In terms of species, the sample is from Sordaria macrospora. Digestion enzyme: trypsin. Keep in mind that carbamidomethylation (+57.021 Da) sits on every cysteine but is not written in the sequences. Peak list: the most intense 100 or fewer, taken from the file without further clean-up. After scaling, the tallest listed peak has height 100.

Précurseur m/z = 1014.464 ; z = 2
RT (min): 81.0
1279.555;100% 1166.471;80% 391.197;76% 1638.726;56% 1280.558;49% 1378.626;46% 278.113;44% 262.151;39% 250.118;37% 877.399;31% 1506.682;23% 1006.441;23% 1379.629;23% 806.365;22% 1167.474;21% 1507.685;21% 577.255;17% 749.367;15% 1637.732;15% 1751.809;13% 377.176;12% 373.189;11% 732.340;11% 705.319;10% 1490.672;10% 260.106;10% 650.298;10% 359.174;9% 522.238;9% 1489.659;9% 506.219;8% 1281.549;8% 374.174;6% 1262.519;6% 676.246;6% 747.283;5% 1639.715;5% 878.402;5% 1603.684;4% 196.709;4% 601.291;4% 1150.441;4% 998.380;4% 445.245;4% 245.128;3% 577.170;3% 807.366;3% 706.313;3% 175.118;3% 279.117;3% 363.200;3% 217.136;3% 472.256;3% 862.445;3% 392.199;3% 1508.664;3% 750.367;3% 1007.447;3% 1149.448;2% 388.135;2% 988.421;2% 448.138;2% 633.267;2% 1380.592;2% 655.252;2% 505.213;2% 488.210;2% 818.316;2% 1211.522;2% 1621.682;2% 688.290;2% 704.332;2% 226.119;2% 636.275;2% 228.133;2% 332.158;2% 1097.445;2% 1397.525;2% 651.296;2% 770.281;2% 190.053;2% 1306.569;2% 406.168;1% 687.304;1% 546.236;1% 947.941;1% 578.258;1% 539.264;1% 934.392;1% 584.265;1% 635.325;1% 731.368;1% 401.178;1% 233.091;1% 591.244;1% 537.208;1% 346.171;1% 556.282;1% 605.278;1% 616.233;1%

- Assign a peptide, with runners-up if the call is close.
  NYIMQVICEATQAEDSR (prob. 99%)

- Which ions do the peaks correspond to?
  y1 = 175.118, int. QV = 228.133, y2-NH3 = 245.128, a2 = 250.118, b2-H2O = 260.106, y2 = 262.151, b2 = 278.113, b2 isotope = 279.117, int. MQV = 359.174, a3 = 363.200, b3-H2O = 373.189, b3-NH3 = 374.174, y3 = 377.176, b3 = 391.197, b3 isotope = 392.199, int. IMQV = 472.256, y4-H2O = 488.210, b4-NH3 = 505.213, y4 = 506.219, b4 = 522.238, y5 = 577.255, y5 isotope = 578.258, b5-NH3 = 633.267, b5 = 650.298, b5 isotope = 651.296, y6-H2O = 687.304, y6-NH3 = 688.290, y6 = 705.319, b6-NH3 = 732.340, b6 = 749.367, b6 isotope = 750.367, y7 = 806.365, y7 isotope = 807.366, b7 = 862.445, y8 = 877.399, y8 isotope = 878.402, y9-H2O = 988.421, y9 = 1006.441, y9 isotope = 1007.447, y10-NH3 = 1149.448, y10 = 1166.471, y10 isotope = 1167.474, y11-NH3 = 1262.519, y11 = 1279.555, y11 isotope = 1280.558, b11-NH3 = 1306.569, y12 = 1378.626, y12 isotope = 1379.629, y13-NH3 = 1489.659, y13-NH3 isotope = 1490.672, y13 = 1506.682, y13 isotope = 1507.685, y14 = 1637.732

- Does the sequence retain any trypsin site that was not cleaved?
  No missed sites.